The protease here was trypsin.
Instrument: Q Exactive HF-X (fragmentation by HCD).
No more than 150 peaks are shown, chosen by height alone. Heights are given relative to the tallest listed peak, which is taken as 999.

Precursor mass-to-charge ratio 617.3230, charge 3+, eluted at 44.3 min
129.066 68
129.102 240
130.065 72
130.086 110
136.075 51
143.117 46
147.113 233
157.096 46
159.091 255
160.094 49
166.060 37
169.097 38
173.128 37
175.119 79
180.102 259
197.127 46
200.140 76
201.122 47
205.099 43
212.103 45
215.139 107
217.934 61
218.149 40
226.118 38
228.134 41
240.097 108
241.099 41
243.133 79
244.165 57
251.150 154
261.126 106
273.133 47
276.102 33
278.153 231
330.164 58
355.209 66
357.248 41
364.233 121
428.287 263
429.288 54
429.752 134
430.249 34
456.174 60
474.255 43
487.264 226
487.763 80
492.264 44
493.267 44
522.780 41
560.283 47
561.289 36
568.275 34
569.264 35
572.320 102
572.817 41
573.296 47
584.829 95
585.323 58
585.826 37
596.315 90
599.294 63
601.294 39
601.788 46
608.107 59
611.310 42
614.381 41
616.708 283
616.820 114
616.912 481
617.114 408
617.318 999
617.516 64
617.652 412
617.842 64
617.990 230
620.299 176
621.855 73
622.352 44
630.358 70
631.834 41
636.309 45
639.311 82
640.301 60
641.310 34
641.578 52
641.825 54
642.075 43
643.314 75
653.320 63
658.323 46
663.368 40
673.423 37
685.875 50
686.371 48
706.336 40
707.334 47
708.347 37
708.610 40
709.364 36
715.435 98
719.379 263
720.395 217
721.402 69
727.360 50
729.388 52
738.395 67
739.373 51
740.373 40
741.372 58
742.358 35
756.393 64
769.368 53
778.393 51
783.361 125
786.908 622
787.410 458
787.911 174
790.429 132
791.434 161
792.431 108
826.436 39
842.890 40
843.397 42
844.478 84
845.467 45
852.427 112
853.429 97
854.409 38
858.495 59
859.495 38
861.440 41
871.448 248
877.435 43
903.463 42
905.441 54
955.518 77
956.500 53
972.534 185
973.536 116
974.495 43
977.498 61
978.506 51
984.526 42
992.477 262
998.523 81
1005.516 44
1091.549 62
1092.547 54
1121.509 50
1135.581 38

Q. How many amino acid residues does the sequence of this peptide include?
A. Its length is 16 residues.

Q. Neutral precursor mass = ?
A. 1848.947 Da. Working: subtract the proton mass 1.00728 from the m/z, then multiply by 3.

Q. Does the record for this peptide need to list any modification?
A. No, none to report.

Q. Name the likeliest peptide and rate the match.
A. LIGRRFDDAVVQSDMK (confidence 0.99)

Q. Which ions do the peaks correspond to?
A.
y1-H2O+	129.102
y1-NH3+	130.086
y1+	147.113
y2-NH3+	261.126
y2+	278.153
b7++	429.752
b7++ iso1	430.249
b8++	487.264
b8++ iso1	487.763
b9++	522.780
b10++	572.320
b10++ iso1	572.817
p-H2O+++	611.310
b11++	621.855
b11++ iso1	622.352
b12++	685.875
b12++ iso1	686.371
y6+	707.334
b13-H2O++	720.395
b13++	729.388
b14-NH3++	778.393
b14++	786.908
b14++ iso1	787.410
b14++ iso2	787.911
b15++	852.427
b7+	858.495
b7+ iso1	859.495
y8+	877.435
b8-H2O+	955.518
b8-NH3+	956.500
y9+	992.477